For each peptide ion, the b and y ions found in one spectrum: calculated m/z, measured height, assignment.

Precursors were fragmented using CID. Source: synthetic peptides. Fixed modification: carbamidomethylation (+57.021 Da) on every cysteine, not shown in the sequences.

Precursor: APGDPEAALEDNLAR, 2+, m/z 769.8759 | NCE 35
* 341.146 / 33 b(4)+
* 473.283 / 16 y(4)+
* 551.280 / 1 y(10)++
* 567.241 / 7 b(6)+
* 588.310 / 11 y(5)+
* 599.807 / 45 y(11)++
* 638.278 / 12 b(7)+
* 657.320 / 3 y(12)++
* 685.831 / 1 y(13)++
* 709.315 / 9 b(8)+
* 717.353 / 26 y(6)+
* 734.357 / 30 y(14)++
* 822.399 / 7 b(9)+
* 830.437 / 31 y(7)+
* 901.474 / 31 y(8)+
* 951.442 / 4 b(10)+
* 972.511 / 23 y(9)+
* 1066.469 / 9 b(11)+
* 1101.553 / 6 y(10)+
* 1180.512 / 2 b(12)+
* 1198.606 / 100 y(11)+
* 1293.596 / 2 b(13)+
* 1313.633 / 2 y(12)+
* 1370.655 / 9 y(13)+

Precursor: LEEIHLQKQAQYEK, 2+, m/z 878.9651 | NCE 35
* 276.155 / 5 y(2)+
* 372.177 / 22 b(3)+
* 439.219 / 41 y(3)+
* 447.738 / 2 y(7)++
* 485.261 / 7 b(4)+
* 560.311 / 4 b(9)++
* 567.277 / 17 y(4)+
* 568.309 / 9 y(9)++
* 595.830 / 12 b(10)++
* 622.320 / 64 b(5)+
* 636.838 / 83 y(10)++
* 638.314 / 54 y(5)+
* 659.859 / 11 b(11)++
* 693.380 / 79 y(11)++
* 735.404 / 86 b(6)+
* 741.391 / 18 b(12)++
* 757.902 / 82 y(12)++
* 766.373 / 46 y(6)+
* 805.912 / 71 b(13)++
* 822.423 / 13 y(13)++
* 863.462 / 73 b(7)+
* 894.468 / 59 y(7)+
* 991.557 / 32 b(8)+
* 1022.527 / 77 y(8)+
* 1119.616 / 14 b(9)+
* 1135.611 / 100 y(9)+
* 1190.653 / 29 b(10)+
* 1272.670 / 64 y(10)+
* 1318.711 / 42 b(11)+
* 1385.754 / 5 y(11)+
* 1481.775 / 17 b(12)+
* 1514.796 / 2 y(12)+
* 1610.817 / 4 b(13)+

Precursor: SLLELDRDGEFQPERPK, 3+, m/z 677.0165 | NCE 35
* 201.123 / 3 b(2)+
* 244.166 / 2 y(2)+
* 314.207 / 14 b(3)+
* 400.267 / 5 y(3)+
* 443.250 / 5 b(4)+
* 451.248 / 11 y(7)++
* 529.309 / 5 y(4)+
* 544.280 / 18 y(9)++
* 556.334 / 4 b(5)+
* 564.780 / 5 b(10)++
* 601.794 / 2 y(10)++
* 626.362 / 100 y(5)+
* 638.314 / 7 b(11)++
* 671.361 / 1 b(6)+
* 702.344 / 6 b(12)++
* 737.358 / 21 y(12)++
* 754.421 / 8 y(6)+
* 793.900 / 30 y(13)++
* 815.391 / 3 b(14)++
* 827.462 / 3 b(7)+
* 858.421 / 44 y(14)++
* 893.442 / 12 b(15)++
* 901.489 / 6 y(7)+
* 914.963 / 66 y(15)++
* 942.489 / 11 b(8)+
* 999.511 / 3 b(9)+
* 1087.553 / 2 y(9)+
* 1128.553 / 24 b(10)+
* 1275.622 / 6 b(11)+
* 1403.680 / 5 b(12)+

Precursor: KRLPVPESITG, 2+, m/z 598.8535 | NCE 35
* 177.087 / 3 y(2)+
* 285.203 / 6 b(2)+
* 290.171 / 1 y(3)+
* 377.203 / 2 y(4)+
* 398.287 / 9 b(3)+
* 410.756 / 6 b(7)++
* 454.272 / 15 b(8)++
* 495.340 / 6 b(4)+
* 506.246 / 8 y(5)+
* 510.814 / 100 b(9)++
* 534.806 / 2 y(10)++
* 561.338 / 67 b(10)++
* 594.409 / 12 b(5)+
* 603.298 / 3 y(6)+
* 691.461 / 4 b(6)+
* 799.420 / 5 y(8)+
* 820.504 / 15 b(7)+
* 907.536 / 4 b(8)+
* 912.504 / 4 y(9)+
* 1020.620 / 16 b(9)+
* 1068.605 / 4 y(10)+

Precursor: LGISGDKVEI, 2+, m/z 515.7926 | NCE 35
* 171.113 / 6 b(2)+
* 261.145 / 10 y(2)+
* 284.197 / 17 b(3)+
* 360.213 / 3 y(3)+
* 371.229 / 20 b(4)+
* 374.198 / 2 y(7)++
* 385.724 / 12 b(8)++
* 428.250 / 8 b(5)+
* 430.740 / 31 y(8)++
* 450.245 / 100 b(9)++
* 459.251 / 20 y(9)++
* 488.308 / 19 y(4)+
* 543.277 / 6 b(6)+
* 603.335 / 9 y(5)+
* 660.356 / 44 y(6)+
* 671.372 / 7 b(7)+
* 747.388 / 91 y(7)+
* 770.441 / 50 b(8)+
* 860.472 / 9 y(8)+
* 899.483 / 96 b(9)+
* 917.494 / 12 y(9)+